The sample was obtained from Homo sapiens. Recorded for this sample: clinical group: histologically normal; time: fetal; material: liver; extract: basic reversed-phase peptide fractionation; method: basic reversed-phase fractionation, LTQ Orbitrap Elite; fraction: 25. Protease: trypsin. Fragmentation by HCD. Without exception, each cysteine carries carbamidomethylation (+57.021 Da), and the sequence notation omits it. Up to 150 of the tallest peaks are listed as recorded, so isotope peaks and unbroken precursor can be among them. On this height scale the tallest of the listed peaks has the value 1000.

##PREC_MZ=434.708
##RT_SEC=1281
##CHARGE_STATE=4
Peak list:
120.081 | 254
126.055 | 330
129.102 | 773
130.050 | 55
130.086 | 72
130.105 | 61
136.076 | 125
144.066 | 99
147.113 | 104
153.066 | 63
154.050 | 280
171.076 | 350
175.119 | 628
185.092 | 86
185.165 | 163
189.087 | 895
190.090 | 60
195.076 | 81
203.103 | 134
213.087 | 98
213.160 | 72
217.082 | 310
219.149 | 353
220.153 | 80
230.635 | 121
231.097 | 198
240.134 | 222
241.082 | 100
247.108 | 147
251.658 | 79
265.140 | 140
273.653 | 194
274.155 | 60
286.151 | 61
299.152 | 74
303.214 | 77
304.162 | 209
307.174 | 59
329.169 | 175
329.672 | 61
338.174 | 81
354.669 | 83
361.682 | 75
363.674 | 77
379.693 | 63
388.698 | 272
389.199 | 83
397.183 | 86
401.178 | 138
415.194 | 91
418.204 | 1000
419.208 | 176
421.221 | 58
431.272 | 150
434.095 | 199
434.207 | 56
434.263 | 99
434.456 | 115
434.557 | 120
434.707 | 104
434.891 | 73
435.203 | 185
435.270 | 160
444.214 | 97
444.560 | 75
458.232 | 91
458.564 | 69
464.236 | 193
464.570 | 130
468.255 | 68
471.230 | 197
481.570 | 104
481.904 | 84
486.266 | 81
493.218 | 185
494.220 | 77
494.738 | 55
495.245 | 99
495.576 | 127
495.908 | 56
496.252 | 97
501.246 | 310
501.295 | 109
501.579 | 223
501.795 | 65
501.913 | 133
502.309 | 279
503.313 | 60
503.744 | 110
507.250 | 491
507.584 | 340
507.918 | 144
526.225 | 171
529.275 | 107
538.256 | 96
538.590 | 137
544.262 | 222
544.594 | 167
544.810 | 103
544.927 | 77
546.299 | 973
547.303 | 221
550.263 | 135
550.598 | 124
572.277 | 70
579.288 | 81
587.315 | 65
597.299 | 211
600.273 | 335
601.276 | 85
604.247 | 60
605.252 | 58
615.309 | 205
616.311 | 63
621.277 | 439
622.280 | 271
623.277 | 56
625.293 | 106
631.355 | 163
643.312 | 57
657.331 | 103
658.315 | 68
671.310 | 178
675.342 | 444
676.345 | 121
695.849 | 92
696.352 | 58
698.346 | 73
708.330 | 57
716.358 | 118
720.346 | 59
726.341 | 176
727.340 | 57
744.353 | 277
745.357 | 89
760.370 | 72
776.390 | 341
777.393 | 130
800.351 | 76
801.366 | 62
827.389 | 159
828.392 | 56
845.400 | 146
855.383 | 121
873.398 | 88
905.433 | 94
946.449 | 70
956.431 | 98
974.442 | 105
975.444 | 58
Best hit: SEEERVTETQ(+0.98)KNER
Posterior probability: 0.99
Mods: deamidation on Q10
Theoretical neutral mass: 1734.8020 Da
Backbone bonds with an ion: 12 of 13
Protein match: Radixin (RDX, P35241)
Protein positions: 510-523
Taxon: Homo sapiens
Neutral mass: 1734.803 Da
Peak labels:
175.119,y1+
189.087,a2+
190.090,a2+ isotope
203.103,internal-TE-CO
213.087,internal-TE-H2O
217.082,b2+
231.097,internal-TE
265.140,y4-NH3++
273.653,y4++
274.155,y4++ isotope
286.151,y2-H2O+
304.162,y2+
329.169,y5-H2O++
329.672,y5-H2O++ isotope
338.174,y5++
379.693,y6-H2O++
388.698,y6++
389.199,y6++ isotope
397.183,internal-EER-H2O
401.178,y3-NH3+
415.194,internal-EER
418.204,y3+
419.208,y3+ isotope
421.221,y10+++
434.707,precursor++++
444.214,y7-H2O++
464.236,y11+++
464.570,y11+++ isotope
486.266,internal-ERVT
494.738,y8-H2O++
503.744,y8++
507.250,y12+++
507.584,y12+++ isotope
507.918,y12+++ 2nd isotope
529.275,y4-NH3+
546.299,y4+
547.303,y4+ isotope
550.263,y13+++
550.598,y13+++ isotope
657.331,y5-H2O+
658.315,y5-NH3+
675.342,y5+
676.345,y5+ isotope
695.849,y11++
696.352,y11++ isotope
760.370,y12++
776.390,y6+
777.393,y6+ isotope
905.433,y7+